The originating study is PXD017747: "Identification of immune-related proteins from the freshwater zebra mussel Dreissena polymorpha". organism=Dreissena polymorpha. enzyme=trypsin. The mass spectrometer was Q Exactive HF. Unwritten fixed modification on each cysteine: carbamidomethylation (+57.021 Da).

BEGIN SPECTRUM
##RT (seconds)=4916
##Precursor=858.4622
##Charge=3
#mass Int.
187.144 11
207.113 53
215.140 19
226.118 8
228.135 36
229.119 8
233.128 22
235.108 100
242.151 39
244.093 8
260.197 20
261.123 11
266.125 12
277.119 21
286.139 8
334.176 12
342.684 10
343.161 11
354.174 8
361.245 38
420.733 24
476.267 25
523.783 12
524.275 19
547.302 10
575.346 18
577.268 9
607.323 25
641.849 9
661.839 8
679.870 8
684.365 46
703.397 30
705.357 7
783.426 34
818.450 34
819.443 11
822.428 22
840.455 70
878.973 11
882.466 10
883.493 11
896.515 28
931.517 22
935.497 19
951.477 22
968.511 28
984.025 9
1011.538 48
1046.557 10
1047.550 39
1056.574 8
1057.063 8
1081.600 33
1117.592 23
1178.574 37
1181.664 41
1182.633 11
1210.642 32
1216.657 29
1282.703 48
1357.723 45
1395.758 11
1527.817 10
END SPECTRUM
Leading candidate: LQVEHPITEMITGIDIVHQMLR
How sure: high, 99%
Mods: none; Elemental formula: C113H189N31O33S2; Mass error: +5.5 ppm; Protein's organism: Dreissena polymorpha; Measured neutral mass: 2572.365 Da
Explained peaks: 242.15 (b2); 286.14 (int(GID)); 334.18 (y5-NH3(2+)); 342.68 (y5(2+)); 524.28 (b9(2+)); 547.30 (y4); 607.32 (b5); 641.85 (y11(2+)); 684.37 (y5); 783.43 (y6); 819.44 (y14-H2O(2+)); 878.97 (y15(2+)); 896.52 (y7); 935.50 (y16(2+)); 984.03 (y17(2+)); 1011.54 (y8); 1047.55 (b9); 1178.57 (b10); 1181.66 (y10); 1282.70 (y11); 1395.76 (y12)